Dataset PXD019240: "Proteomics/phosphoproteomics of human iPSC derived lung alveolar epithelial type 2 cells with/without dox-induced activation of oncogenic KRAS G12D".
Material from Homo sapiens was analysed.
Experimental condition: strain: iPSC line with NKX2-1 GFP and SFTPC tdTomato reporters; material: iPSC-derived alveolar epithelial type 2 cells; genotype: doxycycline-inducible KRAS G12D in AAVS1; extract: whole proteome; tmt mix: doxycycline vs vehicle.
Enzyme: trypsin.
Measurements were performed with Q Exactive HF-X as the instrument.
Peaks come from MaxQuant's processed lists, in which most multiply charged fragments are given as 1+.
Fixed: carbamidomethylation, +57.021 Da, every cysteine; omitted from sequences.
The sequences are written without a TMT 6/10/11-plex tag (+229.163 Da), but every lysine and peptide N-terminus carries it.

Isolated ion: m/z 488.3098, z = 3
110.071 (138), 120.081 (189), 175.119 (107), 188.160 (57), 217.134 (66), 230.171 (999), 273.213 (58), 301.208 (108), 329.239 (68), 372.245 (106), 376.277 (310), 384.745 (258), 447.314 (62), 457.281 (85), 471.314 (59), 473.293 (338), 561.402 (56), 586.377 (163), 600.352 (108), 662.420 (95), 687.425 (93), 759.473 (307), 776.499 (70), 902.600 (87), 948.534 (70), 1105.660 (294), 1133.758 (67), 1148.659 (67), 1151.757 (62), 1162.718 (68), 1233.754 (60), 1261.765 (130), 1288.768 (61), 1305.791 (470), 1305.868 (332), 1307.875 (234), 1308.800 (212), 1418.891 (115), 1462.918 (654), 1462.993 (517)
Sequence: AATITPFRK
Confidence in the match: 99%
Mods: only the fixed ones
Elemental formula: C62[13C]8H117N15[15N]2O16
Error: +0.2 ppm
Explained intensity: 48%
Bond coverage: 6 of 8
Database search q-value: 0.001
Organism: Homo sapiens
Measured neutral mass: 1461.908 Da
Residues the ladder does not order: P6-R8
Ion assignments:
ion	m/z
imm F	120.081
tag ion	230.171
a1	273.213
b1	301.208
b2	372.245
y1	376.277
b3	473.293
b4	586.377
y3-NH3	662.420
b5	687.425
y4-NH3	759.473
y4	776.499
y8	1162.718
precursor	1462.918